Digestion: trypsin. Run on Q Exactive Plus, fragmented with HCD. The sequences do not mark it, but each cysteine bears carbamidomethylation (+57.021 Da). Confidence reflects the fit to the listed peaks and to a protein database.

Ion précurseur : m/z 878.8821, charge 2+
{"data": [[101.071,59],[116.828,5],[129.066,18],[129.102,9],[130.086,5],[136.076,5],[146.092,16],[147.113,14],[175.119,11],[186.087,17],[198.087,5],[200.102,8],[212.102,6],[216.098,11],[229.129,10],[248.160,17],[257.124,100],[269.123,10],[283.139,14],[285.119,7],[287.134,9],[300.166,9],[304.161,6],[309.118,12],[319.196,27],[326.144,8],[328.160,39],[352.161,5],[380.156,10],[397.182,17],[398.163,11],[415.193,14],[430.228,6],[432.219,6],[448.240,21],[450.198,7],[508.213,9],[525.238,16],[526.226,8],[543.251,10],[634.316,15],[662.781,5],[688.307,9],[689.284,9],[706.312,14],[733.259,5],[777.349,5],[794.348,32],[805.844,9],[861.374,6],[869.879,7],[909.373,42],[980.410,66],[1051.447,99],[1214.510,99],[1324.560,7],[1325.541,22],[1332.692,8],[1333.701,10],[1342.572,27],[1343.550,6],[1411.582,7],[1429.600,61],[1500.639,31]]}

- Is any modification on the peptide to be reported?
  Nope.

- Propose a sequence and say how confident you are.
  AGQASQYAADCWEATK
Reliability: almost certain

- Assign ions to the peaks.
  147.113 [y1 +K], 248.160 [y2 +T], 319.196 [y3 +A], 448.240 [y4 +E], 634.316 [y5 +W], 794.348 [y6 +C], 909.373 [y7 +D], 980.410 [y8 +A], 1051.447 [y9 +A], 526.226 [y9^2], 1214.510 [y10 +Y], 1342.572 [y11 +Q], 1429.600 [y12 +S], 1500.639 [y13 +A], 129.066 [b2 +AG], 257.124 [b3 +Q], 328.160 [b4 +A], 415.193 [b5 +S], 543.251 [b6 +Q], 706.312 [b7 +Y], 777.349 [b8 +A], 129.102 [y1-H2O], 130.086 [y1-NH3], 430.228 [y4-H2O], 1324.560 [y11-H2O], 1325.541 [y11-NH3], 662.781 [y11-H2O^2], 1411.582 [y12-H2O], 805.844 [y14-H2O^2], 397.182 [b5-H2O], 398.163 [b5-NH3], 525.238 [b6-H2O], 688.307 [b7-H2O], 689.284 [b7-NH3], 101.071 [a2], 229.129 [a3], 300.166 [a4], 869.879 [p-H2O^2], 186.087 [internal GQ], 198.087 [internal SQ-H2O], 200.102 [internal QA], 216.098 [internal SQ], 269.123 [internal QAS-H2O], 287.134 [internal QAS], 450.198 [internal ASQY], 136.076 [Y immonium]